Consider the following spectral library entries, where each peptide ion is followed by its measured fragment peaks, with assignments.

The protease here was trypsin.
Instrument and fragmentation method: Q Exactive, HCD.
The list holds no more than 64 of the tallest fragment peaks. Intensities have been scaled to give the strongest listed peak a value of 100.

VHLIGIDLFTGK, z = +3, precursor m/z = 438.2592
97.489 16
110.072 21 Imm-H
118.941 4
120.081 51 Imm-F
129.103 27 y1-H2O+
130.087 18 y1-NH3+
138.081 4
141.102 4
147.113 27 y1+
157.133 8
166.061 19
176.107 11
185.128 5
185.165 10
186.124 14 y2-H2O+
187.108 7 y2-NH3+
201.124 35 internal ID-CO
204.134 81 y2+
209.140 8 a2+
211.150 7
213.160 8
220.108 13
221.128 12 internal FT-CO
223.155 8 internal HL-CO
229.118 25 internal ID
237.116 4
237.135 88 b2+
249.123 8 internal FT
251.150 19 internal HL
261.158 7 internal LF
279.145 7
283.170 4 y5++
284.197 7 internal LIG
287.172 5 y3-H2O+
288.134 5
305.182 75 y3+
332.208 9 b3-H2O+
342.202 5 internal IDL
350.219 100 b3+
376.186 5 internal DLF
376.235 4
378.214 7
407.135 4
421.256 25 internal HLIG
421.294 5
434.239 16 y4-H2O+
449.254 6
449.287 31
452.251 72 y4+
492.329 14 a5+
520.324 69 b5+
534.339 7
546.481 4
565.335 26 y5+
633.407 11 b6+
637.632 4
680.360 17 y6+
732.392 5
738.079 4
748.434 16 b7+
899.048 4
934.467 4
1170.105 4
1205.138 4
Match confidence: very strong, 99%

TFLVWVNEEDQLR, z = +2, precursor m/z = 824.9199
116.443 5
117.172 5
120.081 25 Imm-F
120.375 4
129.102 9
132.062 6
136.076 11
143.118 4
147.113 10
158.093 6 y1-NH3+
159.092 22 Imm-W
165.039 4
175.119 21 y1+
183.113 5
185.165 12
187.072 5
187.087 5
201.123 11
217.372 5
221.129 67 a2+
226.120 6
229.119 7
233.165 7 internal FL-CO
243.135 7
244.093 7 internal NE
249.124 100 b2+
252.347 5
261.161 6 internal FL
283.294 4
286.155 9 internal VW
288.203 8 y2+
361.163 5
362.208 59 b3+
388.722 5
400.004 5
416.262 20 y3+
423.678 5
461.276 7 b4+
531.289 13 y4+
545.549 5
660.334 12 y5+
696.872 5
789.375 7 y6+
832.446 6
863.393 6
886.386 6 y7-NH3+
903.417 37 y7+
945.537 7
1002.485 45 y8+
1058.088 6
1188.564 87 y9+
1243.821 5
1287.635 27 y10+
1400.720 10 y11+
1507.128 6
Match confidence: very strong, 99%

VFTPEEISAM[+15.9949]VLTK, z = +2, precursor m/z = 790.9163
110.072 12
120.081 86 Imm-F
129.103 25 y1-H2O+
130.065 12
130.086 13 y1-NH3+
136.076 34
147.113 26 y1+
157.133 6
159.092 16
171.113 19 internal TP-CO
175.119 13
181.097 8 internal TP-H2O
183.149 7
185.165 13 internal VL-CO
187.144 25 internal LT-CO
197.129 8 internal LT-H2O
199.108 38 internal TP
213.160 6 internal VL
215.140 20 internal LT
219.149 100 a2+
227.103 42 internal PE
229.118 5
230.150 9 y2-H2O+
233.165 6
242.150 16
243.134 6 internal EI
247.144 83 b2+
248.161 38 y2+
249.123 15 internal FT
310.140 9 internal TPE-H2O
328.150 7 internal TPE
348.191 12 b3+
356.145 55 internal PEE
361.245 21 y3+
405.180 12 internal SAM[+15.9949]V
441.234 10
457.193 7 internal TPEE
460.314 13 y4+
469.230 24 internal PEEI
518.265 7
556.262 6 internal PEEIS
591.354 6
617.325 25 y11++
625.286 6
647.307 9
678.386 15 y6+
738.357 6
765.418 48 y7+
774.335 8
797.141 6
851.439 5
855.392 5
857.376 6
873.404 12
878.502 27 y8+
908.461 17
1006.249 5
1007.544 33 y9+
1021.537 5
1078.564 11
1118.574 5 y10-H2O+
1136.589 26 y10+
1225.636 14
1233.642 35 y11+
Match confidence: very strong, 99%

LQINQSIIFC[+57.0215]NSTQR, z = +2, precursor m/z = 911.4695
129.103 11
131.118 25
133.043 8 Imm-C(cam)
136.076 10
147.113 7
156.077 8
175.119 24 y1+
183.113 8
185.092 5
187.108 24
197.128 6
200.139 8 internal IN-CO
208.097 6
214.155 6 a2+
215.103 25
225.124 18 b2-NH3+
228.134 23 internal IN
235.119 10
242.150 100 b2+
243.109 17 internal NQ
253.130 12
290.081 6
296.197 6
303.177 6 y2+
307.143 27
311.171 8
312.131 11
328.187 7
339.167 10
341.218 6
355.234 11 b3+
356.193 20 internal QIN
361.198 5
404.225 7 y3+
408.188 8
422.172 12
424.255 7
425.215 13
442.230 7
467.225 5
469.277 7 b4+
491.258 9 y4+
555.314 6
556.311 8
578.261 16
588.273 6 y5-NH3+
605.301 13 y5+
649.290 11
650.304 6
750.342 14
765.331 26 y6+
849.415 5
850.409 5
895.370 7 y7-NH3+
1025.484 70 y8+
1138.573 31 y9+
1208.584 6 y10-NH3+
1225.600 53 y10+
1336.638 12 y11-NH3+
1353.661 21 y11+
1450.672 8 y12-NH3+
1467.703 45 y12+
1564.766 5
1580.790 27 y13+
Match confidence: very strong, 99%